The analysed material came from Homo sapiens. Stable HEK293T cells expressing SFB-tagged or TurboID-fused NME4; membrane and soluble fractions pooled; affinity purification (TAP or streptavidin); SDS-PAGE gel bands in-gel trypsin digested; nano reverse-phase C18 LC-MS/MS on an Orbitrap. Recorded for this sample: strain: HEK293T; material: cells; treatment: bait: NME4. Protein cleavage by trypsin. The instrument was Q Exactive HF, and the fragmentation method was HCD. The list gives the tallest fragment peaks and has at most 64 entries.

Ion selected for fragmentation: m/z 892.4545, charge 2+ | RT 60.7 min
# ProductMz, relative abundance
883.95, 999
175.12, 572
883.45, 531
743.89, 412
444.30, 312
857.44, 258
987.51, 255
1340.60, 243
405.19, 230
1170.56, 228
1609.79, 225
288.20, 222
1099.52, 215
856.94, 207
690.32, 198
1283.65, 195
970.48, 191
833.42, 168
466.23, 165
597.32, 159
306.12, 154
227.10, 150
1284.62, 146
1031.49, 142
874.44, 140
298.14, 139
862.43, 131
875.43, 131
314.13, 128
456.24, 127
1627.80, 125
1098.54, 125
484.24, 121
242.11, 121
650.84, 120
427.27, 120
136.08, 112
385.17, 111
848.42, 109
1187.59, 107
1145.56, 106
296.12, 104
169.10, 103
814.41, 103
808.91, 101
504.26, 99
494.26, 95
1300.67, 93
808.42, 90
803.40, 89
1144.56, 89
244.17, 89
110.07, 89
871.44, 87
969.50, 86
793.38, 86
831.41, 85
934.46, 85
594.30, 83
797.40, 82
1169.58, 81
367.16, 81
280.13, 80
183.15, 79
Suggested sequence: APESVLAEHYQDLRR
Conf.: 99%
Alternative assignments: none close
Mods: none
Precursor error: -3.8 ppm
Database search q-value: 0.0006
Source protein: Nucleoside diphosphate kinase, mitochondrial (NME4, O00746)
Location: 76-90
Protein's organism: Homo sapiens
Termini: one end was not made by the enzyme
Residues the ladder does not order: A7-E8, Y10-D12, L13-R14
Fragment annotation: y(1)+ = 175.12; y(3)+ = 444.30; y(7)+ = 987.51; y(7)++ = 494.26; y(9)+ = 1187.59; y(9)++ = 594.30; y(10)+ = 1300.67; y(10)++ = 650.84; y(12)++ = 743.89; y(13)++ = 808.42; y(14)++ = 856.94; b(2)+ = 169.10; b(3)+ = 298.14; b(4)+ = 385.17; b(5)+ = 484.24; b(6)+ = 597.32; b(8)+ = 797.40; b(9)+ = 934.46; b(12)+ = 1340.60; b(14)+ = 1609.79; y(3)-NH3+ = 427.27; y(6)-NH3+ = 833.42; y(7)-H2O+ = 969.50; y(7)-NH3+ = 970.48; y(8)-H2O+ = 1098.54; y(8)-NH3+ = 1099.52; y(9)-H2O+ = 1169.58; y(9)-NH3+ = 1170.56; y(10)-NH3+ = 1283.65; y(14)-NH3++ = 848.42; b(3)-H2O+ = 280.13; b(4)-H2O+ = 367.16; b(5)-H2O+ = 466.23; a(5)+ = 456.24; precursor-H2O++ = 883.45; precursor-NH3++ = 883.95; int(PE) = 227.10; int(PES-H2O) = 296.12; int(PES) = 314.13; immonium H = 110.07; immonium Y = 136.08; y(13)++ M+1 = 808.91; y(14)++ M+1 = 857.44